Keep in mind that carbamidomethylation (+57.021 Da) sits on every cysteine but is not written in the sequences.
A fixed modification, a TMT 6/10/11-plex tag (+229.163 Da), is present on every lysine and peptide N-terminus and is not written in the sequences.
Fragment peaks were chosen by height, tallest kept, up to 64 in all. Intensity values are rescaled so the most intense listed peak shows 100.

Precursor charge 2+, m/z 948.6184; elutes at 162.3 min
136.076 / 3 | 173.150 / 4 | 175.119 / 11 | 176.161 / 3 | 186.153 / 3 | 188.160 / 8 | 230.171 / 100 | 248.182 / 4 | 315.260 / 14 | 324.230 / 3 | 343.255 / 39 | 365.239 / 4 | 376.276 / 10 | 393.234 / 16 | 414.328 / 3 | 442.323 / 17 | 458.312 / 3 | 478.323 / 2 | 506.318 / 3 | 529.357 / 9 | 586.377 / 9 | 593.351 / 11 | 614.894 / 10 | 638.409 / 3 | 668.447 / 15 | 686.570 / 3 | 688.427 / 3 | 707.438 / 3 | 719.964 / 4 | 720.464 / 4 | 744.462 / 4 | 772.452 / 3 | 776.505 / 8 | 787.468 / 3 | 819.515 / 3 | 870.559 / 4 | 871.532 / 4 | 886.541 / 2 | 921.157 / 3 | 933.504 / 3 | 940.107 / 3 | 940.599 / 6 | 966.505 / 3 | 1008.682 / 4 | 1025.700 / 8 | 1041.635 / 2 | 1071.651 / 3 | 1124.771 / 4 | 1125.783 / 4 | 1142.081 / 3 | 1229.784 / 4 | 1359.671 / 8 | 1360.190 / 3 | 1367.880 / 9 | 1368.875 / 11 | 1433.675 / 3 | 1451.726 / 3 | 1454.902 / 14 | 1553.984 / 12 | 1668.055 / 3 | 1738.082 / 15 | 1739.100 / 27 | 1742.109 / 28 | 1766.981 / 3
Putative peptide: LVSGWVKPIIIGR
Assignment confidence: highly likely
Mods: only the fixed ones
Formula: C85[13C]8H156N20[15N]2O19
Mass error: +5.1 ppm
Explained intensity: 61%
Bond coverage: 10 of 12
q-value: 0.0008
Protein match: Isocitrate dehydrogenase [NADP] cytoplasmic (IDH1, O75874)
Position in protein: 120-132
Organism: Homo sapiens
Stretches of unproven order: P8-I9, I11-G12
Fragment assignments: y1+ +R 175.119, y4+ +IIG 458.312, y6+ +PI 668.447, y7+ +K 1025.700, y8+ +V 1124.771, y10+ +GW 1367.880, y11+ +S 1454.902, y12+ +V 1553.984, b1+ +L 343.255, b2+ +V 442.323, b3+ +S 529.357, b4+ +G 586.377, b5+ +W 772.452, b6+ +V 871.532, b7++ +K 614.894, b9++ +PI 719.964, b10++ +I 776.505, y7-NH3+ 1008.682, a1+ 315.260, a2+ 414.328, a5+ 744.462, precursor-NH3++ 940.107, int. PII 324.230, intact tag 230.171, b9++ 13C 720.464, y8+ 13C 1125.783, y10+ 13C 1368.875

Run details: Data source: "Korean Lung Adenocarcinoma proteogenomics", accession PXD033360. Species of origin: Homo sapiens. The sample: material: lung tissue; clinical group: never-smoker lung adenocarcinoma without EGFR or ALK alteration; extract: tryptic peptides, high-pH reversed-phase fraction, global proteome; fraction: 14. enzyme=trypsin. Instrument: Q Exactive, HCD.